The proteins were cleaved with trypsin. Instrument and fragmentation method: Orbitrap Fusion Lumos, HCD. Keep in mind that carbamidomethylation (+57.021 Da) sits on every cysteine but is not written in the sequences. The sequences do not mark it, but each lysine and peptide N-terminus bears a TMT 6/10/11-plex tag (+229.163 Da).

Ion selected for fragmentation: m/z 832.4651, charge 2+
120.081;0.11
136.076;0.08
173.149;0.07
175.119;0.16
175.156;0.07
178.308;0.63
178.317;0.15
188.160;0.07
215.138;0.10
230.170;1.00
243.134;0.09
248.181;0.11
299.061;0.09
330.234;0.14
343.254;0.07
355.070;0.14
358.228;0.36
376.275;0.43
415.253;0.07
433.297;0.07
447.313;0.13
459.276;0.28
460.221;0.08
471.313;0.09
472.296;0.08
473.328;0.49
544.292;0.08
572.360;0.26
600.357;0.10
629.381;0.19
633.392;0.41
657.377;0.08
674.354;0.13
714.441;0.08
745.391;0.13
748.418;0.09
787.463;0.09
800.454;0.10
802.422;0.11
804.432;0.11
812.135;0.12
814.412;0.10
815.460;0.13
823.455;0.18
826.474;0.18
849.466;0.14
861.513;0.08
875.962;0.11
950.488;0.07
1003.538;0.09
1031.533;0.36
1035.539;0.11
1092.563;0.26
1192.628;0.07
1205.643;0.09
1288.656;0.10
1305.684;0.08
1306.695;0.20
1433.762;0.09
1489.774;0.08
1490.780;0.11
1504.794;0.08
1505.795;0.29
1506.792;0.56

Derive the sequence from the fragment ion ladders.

The precursor at m/z 832.4651, charge 2+, has a neutral mass of 1662.916 Da.

y-ion ladder, read starting at the C-terminus, from H2O plus a proton (19.018):
y1 376.275: +357.257 = K(+229.16)
y2 447.313: +71.038 = A
y3 633.392: +186.079 = W
y4 748.418: +115.026 = D
y5 849.466: +101.048 = T
y6 1035.539: +186.073 = W
y7 1092.563: +57.024 = G
y8 1205.643: +113.080 = L/I
y9 1306.695: +101.052 = T
Difference between MH+ and the last y ion: 357.23 = Q with the terminal +229.16

b series from the N-terminal end, starting value H+ (1.007):
b1 358.228: +357.221 = Q with the terminal +229.16
b2 459.276: +101.048 = T
b3 572.360: +113.084 = L/I
b4 629.381: +57.021 = G
b5 815.460: +186.079 = W
b7 1031.533: +216.073 = perhaps D + T, or E + S (order unknown)
b9 1288.656: +257.123 = perhaps A + W (order unknown)
Last b -> MH+ - H2O (whole peptide): 357.26 = K(+229.16)

Match = QTIGWTDWAK, mass (calc.) = 1662.914 Da. Telling L from I takes more than these masses.

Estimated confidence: high
Peak assignments:
376.275 y1
447.313 y2
633.392 y3
748.418 y4
849.466 y5
1035.539 y6
1092.563 y7
1205.643 y8
1306.695 y9
358.228 b1
459.276 b2
572.360 b3
629.381 b4
815.460 b5
1031.533 b7
1288.656 b9
330.234 a1
787.463 a5
1003.538 a7
823.455 p-H2O++
230.170 cleaved tag